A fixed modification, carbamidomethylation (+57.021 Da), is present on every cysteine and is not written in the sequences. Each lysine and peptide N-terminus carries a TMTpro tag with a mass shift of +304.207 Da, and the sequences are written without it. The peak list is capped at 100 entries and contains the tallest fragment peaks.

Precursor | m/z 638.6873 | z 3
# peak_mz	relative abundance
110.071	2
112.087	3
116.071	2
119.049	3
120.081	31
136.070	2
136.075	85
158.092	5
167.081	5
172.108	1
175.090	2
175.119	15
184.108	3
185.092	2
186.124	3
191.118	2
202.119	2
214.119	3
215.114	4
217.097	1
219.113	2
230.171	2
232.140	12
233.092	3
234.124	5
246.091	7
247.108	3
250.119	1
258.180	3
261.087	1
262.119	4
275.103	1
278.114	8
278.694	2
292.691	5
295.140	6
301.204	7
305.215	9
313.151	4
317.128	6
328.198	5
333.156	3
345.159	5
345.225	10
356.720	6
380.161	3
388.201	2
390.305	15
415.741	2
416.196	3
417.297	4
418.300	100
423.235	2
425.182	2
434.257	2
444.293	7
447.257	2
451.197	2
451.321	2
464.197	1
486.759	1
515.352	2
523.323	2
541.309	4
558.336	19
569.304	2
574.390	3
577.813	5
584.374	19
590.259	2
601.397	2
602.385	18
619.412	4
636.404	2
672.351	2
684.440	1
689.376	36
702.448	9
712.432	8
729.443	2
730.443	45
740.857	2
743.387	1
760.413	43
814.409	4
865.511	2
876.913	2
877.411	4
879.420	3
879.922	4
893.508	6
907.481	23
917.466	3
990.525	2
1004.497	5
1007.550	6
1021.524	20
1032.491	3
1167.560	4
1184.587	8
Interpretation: LPSQYNFAMNVLGR - fairly high, 90%
Modified residues: only the fixed ones
Calculated monoisotopic mass: 1913.0154 Da
Mass error: +12.9 ppm
Intensity explained: 85%
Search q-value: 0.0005
Protein match: Nuclear pore membrane glycoprotein 210 (NUP210, Q8TEM1)
Species: Homo sapiens
Measured neutral mass: 1913.040 Da
Order not shown by the fragments: none
Fragment assignments:
y1 +R: 175.12
y2 +G: 232.14
y3 +L: 345.23
y4 +V: 444.29
y5 +N: 558.34
y6 +M: 689.38
y7 +A: 760.41
y8 +F: 907.48
y9 +N: 1021.52
y10 +Y: 1184.59
b1 +L: 418.30
b2 +P: 515.35
b3 +S: 602.39
b4 +Q: 730.44
b5 +Y: 893.51
b6 +N: 1007.55
y1-NH3: 158.09
y2-NH3: 215.11
y3-NH3: 328.20
y5-NH3: 541.31
y6-NH3: 672.35
y7-NH3: 743.39
y9-NH3: 1004.50
y10-NH3: 1167.56
b3-H2O: 584.37
b4-H2O: 712.43
b6-NH3: 990.53
a1: 390.31
a3: 574.39
a4: 702.45
a5: 865.51
internal PS-H2O: 167.08
internal PS: 185.09
internal NV-CO: 186.12
internal FA-CO: 191.12
internal NV: 214.12
internal FA: 219.11
internal NF-CO: 234.12
internal MN: 246.09
internal YN-CO: 250.12
internal NF: 262.12
internal YN: 278.11
internal PSQ-H2O: 295.14
internal PSQ: 313.15
internal AMN: 317.13
internal NFA: 333.16
internal MNV: 345.16
internal AMNV: 416.20
internal YNF: 425.18
internal NFAM: 464.20
internal PSQYN: 590.26
immonium R-NH3: 112.09
immonium F: 120.08
immonium Y: 136.08
cleaved tag: 305.22

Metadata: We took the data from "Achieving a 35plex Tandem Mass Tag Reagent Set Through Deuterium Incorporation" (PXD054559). Species: Homo sapiens. Sample conditions: material: cells. The digestion used trypsin. The experiment used HCD for fragmentation.